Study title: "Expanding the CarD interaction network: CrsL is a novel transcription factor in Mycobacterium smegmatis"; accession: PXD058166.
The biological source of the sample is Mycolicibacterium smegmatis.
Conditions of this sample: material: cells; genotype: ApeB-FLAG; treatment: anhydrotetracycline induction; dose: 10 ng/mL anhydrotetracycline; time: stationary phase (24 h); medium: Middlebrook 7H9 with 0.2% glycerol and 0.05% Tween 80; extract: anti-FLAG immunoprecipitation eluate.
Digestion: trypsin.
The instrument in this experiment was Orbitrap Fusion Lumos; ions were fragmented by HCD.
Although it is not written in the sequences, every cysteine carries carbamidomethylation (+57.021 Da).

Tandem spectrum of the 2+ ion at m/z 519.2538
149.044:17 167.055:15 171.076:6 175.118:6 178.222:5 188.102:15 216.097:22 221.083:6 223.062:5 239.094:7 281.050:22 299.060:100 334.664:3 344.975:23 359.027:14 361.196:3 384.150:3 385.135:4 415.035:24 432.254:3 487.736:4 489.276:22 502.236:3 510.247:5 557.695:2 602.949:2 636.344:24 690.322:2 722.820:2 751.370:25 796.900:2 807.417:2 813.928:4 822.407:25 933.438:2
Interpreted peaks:
ion	m/z
y1+	175.118
y4+	432.254
y5+	489.276
y6+	636.344
y7+	751.370
y8+	822.407
b2+	216.097
b4-H2O+	384.150
b4-NH3+	385.135
a2+	188.102
p-H2O++	510.247
Top hit: NTADFGGSLR - 0.99
Calculated monoisotopic mass: 1036.4938 Da
Intensity explained: 36%
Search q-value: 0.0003
Taxon: Mycolicibacterium smegmatis
Neutral mass: 1036.493 Da